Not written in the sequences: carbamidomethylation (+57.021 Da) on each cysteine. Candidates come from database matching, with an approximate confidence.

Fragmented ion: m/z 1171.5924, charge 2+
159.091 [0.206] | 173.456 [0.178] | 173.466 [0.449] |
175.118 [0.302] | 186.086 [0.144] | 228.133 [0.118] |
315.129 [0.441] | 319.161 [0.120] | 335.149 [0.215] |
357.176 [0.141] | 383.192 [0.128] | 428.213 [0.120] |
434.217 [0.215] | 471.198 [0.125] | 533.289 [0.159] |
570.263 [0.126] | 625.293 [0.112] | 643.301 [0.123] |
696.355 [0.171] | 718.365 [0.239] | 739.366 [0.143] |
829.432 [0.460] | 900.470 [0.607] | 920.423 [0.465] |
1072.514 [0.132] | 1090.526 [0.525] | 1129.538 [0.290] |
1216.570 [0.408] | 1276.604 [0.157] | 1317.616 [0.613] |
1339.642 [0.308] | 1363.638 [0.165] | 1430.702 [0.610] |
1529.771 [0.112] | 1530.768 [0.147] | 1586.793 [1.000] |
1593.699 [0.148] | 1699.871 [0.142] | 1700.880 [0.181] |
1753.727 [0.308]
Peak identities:
* 175.12 = y1
* 186.09 = b2
* 228.13 = internal IN
* 315.13 = b3
* 357.18 = internal NEI
* 428.21 = b4
* 471.20 = internal PGMNA
* 625.29 = b6-H2O
* 643.30 = b6
* 739.37 = b7-NH3
* 829.43 = y8
* 900.47 = y9
* 1072.51 = y11
* 1129.54 = y12
* 1216.57 = y13
* 1317.62 = y14
* 1430.70 = y15
* 1529.77 = y16
* 1530.77 = y16 13C
* 1586.79 = y17
* 1699.87 = y18
* 1700.88 = y18 13C
Top candidate: ANEINTIGVLTSGGDAPGMNAAIR
Probability: 99%
Mods: none; Calculated monoisotopic mass: 2341.1696 Da; Measured neutral mass: 2341.170 Da; Residues whose order the peaks leave open: A1-N2, N5-T6, G14-D15, P17-I23
Probable second peptide in the scan: GSWGTVCDDSWGISDANVVCR, 2+, precursor 1171.00. Ions: y2 335.15, y3 434.22, y6 718.37, y8 920.42, y10 1090.53, y11 1276.60, y12 1363.64, y14 1593.70, y15 1753.73

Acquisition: Protein digestion was performed with trypsin. MS2 spectra: HCD, acquired on Orbitrap Fusion.